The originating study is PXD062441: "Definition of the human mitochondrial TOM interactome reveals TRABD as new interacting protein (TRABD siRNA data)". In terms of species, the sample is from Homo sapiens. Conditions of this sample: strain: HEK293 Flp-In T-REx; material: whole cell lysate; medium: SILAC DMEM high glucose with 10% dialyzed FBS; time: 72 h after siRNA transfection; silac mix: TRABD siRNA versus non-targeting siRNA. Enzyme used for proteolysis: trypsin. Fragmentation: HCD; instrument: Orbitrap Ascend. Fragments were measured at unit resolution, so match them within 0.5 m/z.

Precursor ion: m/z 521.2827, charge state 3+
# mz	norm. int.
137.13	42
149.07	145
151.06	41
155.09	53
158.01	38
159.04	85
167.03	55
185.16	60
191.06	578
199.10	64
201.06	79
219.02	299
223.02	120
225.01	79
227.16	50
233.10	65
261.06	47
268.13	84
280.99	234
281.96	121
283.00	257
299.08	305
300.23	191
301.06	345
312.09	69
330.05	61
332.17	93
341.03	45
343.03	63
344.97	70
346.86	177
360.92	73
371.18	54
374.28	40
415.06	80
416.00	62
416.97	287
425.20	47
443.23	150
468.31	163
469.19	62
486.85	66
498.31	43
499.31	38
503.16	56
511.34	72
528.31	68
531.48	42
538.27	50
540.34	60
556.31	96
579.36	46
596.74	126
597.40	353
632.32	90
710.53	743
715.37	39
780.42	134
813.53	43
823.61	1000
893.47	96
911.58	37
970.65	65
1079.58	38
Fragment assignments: imm W (159.04), y_1 (185.16), b_3 (299.08), y_3-H2O (425.20), y_3 (443.23), y_4-H2O (538.27), y_8^2 (540.34), y_4 (556.31), y_9^2 (596.74), y_10^2 (632.32), y_6 (780.42), y_7 (893.47), y_8 (1079.58)
Proposed sequence: NALALWLSHLEER(+10.01)
Match probability: 99%
Backbone bonds with an ion: 8 of 12
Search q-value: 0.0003
Neutral mass: 1560.826 Da
Order taken from the database: N1-L3, S8-H9